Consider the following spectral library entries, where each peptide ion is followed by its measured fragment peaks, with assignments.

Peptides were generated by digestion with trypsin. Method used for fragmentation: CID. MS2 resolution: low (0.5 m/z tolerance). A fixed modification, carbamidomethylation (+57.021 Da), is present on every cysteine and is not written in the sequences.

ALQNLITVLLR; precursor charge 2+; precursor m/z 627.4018
288.12 374 y2
333.39 184
401.25 932 y3
402.15 147 y3+i
500.21 355 y4
501.04 193
512.13 179
522.04 180
523.21 193 b5-NH3
524.44 134
526.67 178
529.17 274
535.44 658 y9(2+)
536.11 229
540.21 555 b5
541.17 196 b5+i
550.23 169
566.94 208
568.15 127
580.26 474
583.16 137
590.98 123
592.05 179 y10(2+)
599.88 124
601.34 613 y5
602.30 350
606.90 123
608.39 421
609.23 563
610.07 371
610.89 203
612.45 174
613.66 113
614.40 219
615.27 189
616.13 143
618.00 573 parent-H2O(2+)
619.06 580
621.38 116
653.33 165 b6
654.24 119
666.28 197
667.13 116
683.39 111
696.42 108 y6-H2O
714.38 999 y6
715.41 519 y6+i
727.38 351
768.36 155
773.40 136
778.91 228
810.09 161
820.18 153
834.86 578
835.58 376
836.35 289
838.17 170
853.54 347 b8
941.49 217 y8
951.42 121
966.49 179 b9
968.48 232
1080.45 113
1081.45 124
Posterior probability: 99%

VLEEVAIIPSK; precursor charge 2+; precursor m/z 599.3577
185.15 42 a2
213.13 72 b2
233.10 56
322.10 53
331.15 999 y3
332.09 219
350.14 199
402.23 42
444.20 640 y4
445.15 187 y4+i
451.11 116
471.10 79 b4
484.22 102 y9-H2O(2+)
493.16 97 y9(2+)
524.34 98
540.56 42
541.33 128
542.25 64
543.23 43
557.27 227 y5
558.32 77 y5+i
564.27 48
570.24 207 b5
571.26 105 b5+i
572.37 63
576.21 42
582.17 539
584.26 102
584.94 47
587.35 74
588.29 48
590.53 81 parent-H2O(2+)
591.48 47
593.06 75
628.30 325 y6
629.34 181
631.16 73
641.30 154 b6
642.22 57 b6+i
655.30 90
656.33 41
668.47 208
718.27 79
720.49 43
727.38 109 y7
728.35 46 y7+i
754.32 475 b7
755.28 230 b7+i
756.34 54
768.30 49
769.47 57
786.12 49
795.06 84
796.21 59
856.42 70 y8
857.35 47 y8+i
867.41 689 b8
868.42 310 b8+i
869.49 88
937.38 41
967.32 90
985.47 207 y9
986.42 139 y9+i
987.34 62
Posterior probability: 99%

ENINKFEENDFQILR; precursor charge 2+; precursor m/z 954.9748
676.32 239 y5
706.20 139
714.70 172
715.87 178
720.90 117
728.40 243 b6-H2O
743.13 146
766.28 174
768.17 153
777.07 135
791.54 139
794.80 125
799.83 126
810.31 155
817.68 204
833.33 300 y13(2+)
834.36 153
844.38 215
848.92 184
861.61 161
865.10 118
866.46 452
874.91 174
877.68 160
879.61 202
882.69 233
884.28 125
890.41 125
900.75 122
901.67 123
903.23 136
905.34 151 y7
906.25 153
910.01 204
912.78 140
918.58 150
919.59 394
920.62 141
923.36 290
925.47 138
927.48 260
928.50 336
930.91 167
932.03 207
934.02 193
935.28 196
936.71 684
937.66 999
938.51 393
941.43 214
942.14 149
946.08 427 parent-H2O(2+)
946.83 127
982.39 130
1014.79 143
1034.36 150 y8
1035.38 148
1086.32 141
1111.49 156
1163.29 340 y9
1164.44 205 y9+i
1166.12 134
1310.50 331 y10
1311.49 319 y10+i
Posterior probability: 99%

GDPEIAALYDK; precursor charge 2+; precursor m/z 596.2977
354.91 25
355.97 32
357.01 55
357.98 31
358.86 21
409.29 163
425.17 71 y3
442.92 404
443.91 61
446.70 24
465.86 69
466.78 21
487.21 21
496.21 36
504.26 21
510.43 999 y9(2+)
511.31 162
512.17 75
513.15 38
538.20 44 y4
539.96 20
543.10 68
548.93 98
549.61 40
558.43 40
559.13 26
573.32 27
578.37 61
579.18 43
580.11 33
583.25 48 b6
584.18 52
586.89 64
587.83 65
588.70 31
589.77 34
609.26 51 y5
610.17 22 y5+i
615.46 38
651.06 34
654.15 49
680.25 73 y6
681.27 32 y6+i
689.12 36
701.36 22
702.25 29
724.24 20
741.98 23
743.51 85
744.29 68
758.97 77
759.91 37
767.26 48 b8
768.31 24 b8+i
772.66 24
776.21 24
781.36 41
793.61 71
822.80 46
823.79 54
884.39 24
932.32 26
970.41 31
1019.33 22
Posterior probability: 99%